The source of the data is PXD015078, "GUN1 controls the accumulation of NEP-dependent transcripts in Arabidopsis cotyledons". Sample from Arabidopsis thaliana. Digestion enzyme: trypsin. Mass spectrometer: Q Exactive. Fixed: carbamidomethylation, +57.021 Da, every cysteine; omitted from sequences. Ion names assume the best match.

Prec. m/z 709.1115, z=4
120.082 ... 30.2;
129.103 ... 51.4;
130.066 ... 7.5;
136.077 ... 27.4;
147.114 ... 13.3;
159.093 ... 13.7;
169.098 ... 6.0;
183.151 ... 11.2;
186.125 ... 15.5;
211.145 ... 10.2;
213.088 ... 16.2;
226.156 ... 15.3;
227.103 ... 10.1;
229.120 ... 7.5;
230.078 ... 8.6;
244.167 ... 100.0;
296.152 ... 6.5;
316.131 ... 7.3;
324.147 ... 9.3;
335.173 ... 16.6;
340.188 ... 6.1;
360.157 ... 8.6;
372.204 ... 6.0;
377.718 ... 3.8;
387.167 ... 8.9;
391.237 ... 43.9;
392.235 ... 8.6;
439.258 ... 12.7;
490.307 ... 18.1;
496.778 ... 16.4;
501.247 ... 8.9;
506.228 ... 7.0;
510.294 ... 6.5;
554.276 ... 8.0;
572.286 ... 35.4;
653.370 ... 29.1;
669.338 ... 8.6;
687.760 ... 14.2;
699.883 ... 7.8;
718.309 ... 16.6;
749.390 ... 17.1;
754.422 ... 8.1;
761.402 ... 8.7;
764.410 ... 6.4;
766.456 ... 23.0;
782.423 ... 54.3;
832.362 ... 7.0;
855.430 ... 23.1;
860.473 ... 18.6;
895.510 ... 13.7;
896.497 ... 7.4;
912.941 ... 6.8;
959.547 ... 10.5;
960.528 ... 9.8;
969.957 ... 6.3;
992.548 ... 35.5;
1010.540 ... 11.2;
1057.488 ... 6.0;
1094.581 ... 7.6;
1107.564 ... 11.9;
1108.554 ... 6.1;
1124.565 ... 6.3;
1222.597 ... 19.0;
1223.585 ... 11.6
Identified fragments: 147.114 -> y1, 244.167 -> y2, 391.237 -> y3, 490.307 -> y4, 653.370 -> y5, 766.456 -> y6, 992.548 -> y8, 496.778 -> y8²⁺, 1107.564 -> y9, 1222.597 -> y10, 749.390 -> y12²⁺, 855.430 -> y14²⁺, 186.125 -> b2, 372.204 -> b3, 501.247 -> b4, 572.286 -> b5, 669.338 -> b6, 335.173 -> b6²⁺, 782.423 -> b7, 895.510 -> b8, 1010.540 -> b9, 1124.565 -> b10, 129.103 -> y1-H2O, 226.156 -> y2-H2O, 169.098 -> b2-NH3, 554.276 -> b5-H2O, 764.410 -> b7-H2O, 439.258 -> b8-H2O²⁺, 912.941 -> b16-NH3²⁺, 183.151 -> internal PL-CO, 211.145 -> internal PL, 213.088 -> internal PD, 227.103 -> internal PE, 229.120 -> internal ID, 230.078 -> internal DN, 316.131 -> internal WE, 340.188 -> internal PEL, 360.157 -> internal PDF, 387.167 -> internal WEA, 506.228 -> internal DFKD, 718.309 -> internal PDFKDD, 120.082 -> immonium F, 136.077 -> immonium Y, 159.093 -> immonium W
Likeliest peptide: GKWEAPLIDNPDFKDDPELYVFPK
Certainty: low, 50%
Could also be: GKWEAPLIDNPDFKDDPEIYVFPK (low, 50%)
Neutral mass: 2832.417 Da